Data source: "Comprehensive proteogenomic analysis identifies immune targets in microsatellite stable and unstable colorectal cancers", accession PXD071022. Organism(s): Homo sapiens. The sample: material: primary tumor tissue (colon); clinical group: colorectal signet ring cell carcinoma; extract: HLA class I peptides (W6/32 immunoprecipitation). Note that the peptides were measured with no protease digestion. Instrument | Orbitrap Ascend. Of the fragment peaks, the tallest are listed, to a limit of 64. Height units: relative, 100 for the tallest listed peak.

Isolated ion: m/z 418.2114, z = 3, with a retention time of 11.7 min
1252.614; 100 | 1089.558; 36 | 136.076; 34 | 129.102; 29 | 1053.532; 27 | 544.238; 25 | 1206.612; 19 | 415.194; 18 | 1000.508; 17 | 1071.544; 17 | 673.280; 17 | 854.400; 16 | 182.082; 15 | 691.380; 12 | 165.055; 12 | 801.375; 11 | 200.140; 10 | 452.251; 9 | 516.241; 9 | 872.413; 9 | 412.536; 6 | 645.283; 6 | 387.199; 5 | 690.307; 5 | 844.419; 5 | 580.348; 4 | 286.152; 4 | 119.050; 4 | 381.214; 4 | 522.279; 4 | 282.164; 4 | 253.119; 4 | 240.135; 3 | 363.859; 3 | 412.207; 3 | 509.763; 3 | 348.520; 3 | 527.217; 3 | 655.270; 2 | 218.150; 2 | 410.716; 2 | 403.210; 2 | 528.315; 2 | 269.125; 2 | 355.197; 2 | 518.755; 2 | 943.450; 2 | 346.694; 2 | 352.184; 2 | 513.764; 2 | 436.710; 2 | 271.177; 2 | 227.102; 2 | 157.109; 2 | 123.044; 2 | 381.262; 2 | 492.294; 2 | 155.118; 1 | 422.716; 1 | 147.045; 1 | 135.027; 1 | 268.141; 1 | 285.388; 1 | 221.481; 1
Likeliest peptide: REEEEKAKAY
Posterior probability: 99%
Molecular formula: C53H85N15O20; Monoisotopic mass: 1251.6095 Da; Precursor mass error: +2.3 ppm; Bonds covered: 8 of 9; From protein: Zinc finger matrin-type protein 2 (ZMAT2, Q96NC0); Organism: Homo sapiens; Neutral mass: 1251.612 Da; Residues the ladder does not order: R1-E2
Ions assigned: prec at 1252.61, Y immonium at 136.08, b_9-H2O at 1053.53, b_4 at 544.24, b_3 at 415.19, b_8 at 1000.51, b_9 at 1071.54, b_5 at 673.28, b_7-H2O at 854.40, y_1 at 182.08, y_6-H2O at 691.38, b_6 at 801.38, int. KA at 200.14, y_4 at 452.25, a_4 at 516.24, b_7 at 872.41, prec-NH3^3+ at 412.54, a_5 at 645.28, a_3 at 387.20, a_7 at 844.42, y_5 at 580.35, b_2 at 286.15, y_3 at 381.21, y_5-NH3^2+ at 282.16, y_2 at 253.12, prec-H2O^3+ at 412.21, b_5-H2O at 655.27, y_7-H2O^2+ at 410.72, b_2-NH3 at 269.13, y_6^2+ at 355.20, b_7^2+ at 436.71, int. AKA at 271.18, b_2-H2O at 268.14